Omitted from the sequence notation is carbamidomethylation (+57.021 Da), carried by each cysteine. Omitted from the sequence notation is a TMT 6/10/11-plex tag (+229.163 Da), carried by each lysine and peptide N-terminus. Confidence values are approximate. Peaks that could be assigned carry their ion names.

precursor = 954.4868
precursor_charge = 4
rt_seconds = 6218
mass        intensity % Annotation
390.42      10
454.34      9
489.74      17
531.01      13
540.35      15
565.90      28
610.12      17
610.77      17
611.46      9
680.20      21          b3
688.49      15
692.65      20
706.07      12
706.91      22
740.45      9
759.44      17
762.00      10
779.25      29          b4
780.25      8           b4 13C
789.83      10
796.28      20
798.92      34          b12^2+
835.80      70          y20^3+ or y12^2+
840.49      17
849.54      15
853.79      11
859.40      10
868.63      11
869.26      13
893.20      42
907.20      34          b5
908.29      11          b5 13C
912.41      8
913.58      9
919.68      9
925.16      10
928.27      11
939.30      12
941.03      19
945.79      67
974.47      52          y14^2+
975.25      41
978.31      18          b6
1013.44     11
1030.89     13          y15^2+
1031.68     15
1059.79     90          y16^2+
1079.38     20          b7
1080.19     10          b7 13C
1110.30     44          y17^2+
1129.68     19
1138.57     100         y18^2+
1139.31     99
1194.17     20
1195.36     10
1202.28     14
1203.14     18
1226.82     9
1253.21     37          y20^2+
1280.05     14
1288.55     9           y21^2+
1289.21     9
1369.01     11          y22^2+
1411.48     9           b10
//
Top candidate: TWYVQATCATQGTGLYDGLDWLSHELSKR (confidence 99%)
Modified residues: only the fixed ones
Molecular formula: C165[13C]8H262N42[15N]2O51S
Calculated monoisotopic mass: 3813.9190 Da
Mass error: -0.2 ppm
Share of listed intensity explained: 43%
Backbone bonds with an ion: 13 of 28
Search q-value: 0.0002
From protein: ADP-ribosylation factor 5 (Arf5, P84084)
Protein positions: 152-180
Protein's organism: Mus musculus
Measured neutral mass: 3813.918 Da

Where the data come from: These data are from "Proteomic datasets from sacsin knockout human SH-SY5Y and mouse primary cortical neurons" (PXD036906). Sampled organism(s): Mus musculus. Protease for the digest: trypsin. The method of fragmentation was CID. Low-resolution MS/MS; allow 0.5 m/z on fragment masses.